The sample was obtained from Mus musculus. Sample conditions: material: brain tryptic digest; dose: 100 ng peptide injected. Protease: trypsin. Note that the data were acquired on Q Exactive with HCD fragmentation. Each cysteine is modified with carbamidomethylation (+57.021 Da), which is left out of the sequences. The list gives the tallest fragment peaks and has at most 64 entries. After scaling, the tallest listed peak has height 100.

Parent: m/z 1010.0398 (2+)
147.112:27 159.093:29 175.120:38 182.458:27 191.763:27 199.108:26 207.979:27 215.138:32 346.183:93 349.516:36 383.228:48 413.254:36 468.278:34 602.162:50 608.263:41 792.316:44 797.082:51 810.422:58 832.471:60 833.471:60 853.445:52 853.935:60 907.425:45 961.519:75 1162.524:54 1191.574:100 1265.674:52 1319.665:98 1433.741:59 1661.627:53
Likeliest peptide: LTVSWLKDDEPLYIGNR [0.99]
PTMs: none
Formula: C92H143N23O28
Precursor mass error: +8.8 ppm
Organism: Mus musculus
Residues the ladder does not order: L1-T2, S4-L6, P11-I14, G15-N16
Fragment matches: y10 = 1191.574 | y11 = 1319.665 | y3 = 346.183 | y8 = 961.519 | y7 iso1 = 833.471 | y7 = 832.471 | y14^2+ = 853.445 | b4-H2O = 383.228 | y1 = 175.120 | b2 = 215.138 | imm. W = 159.093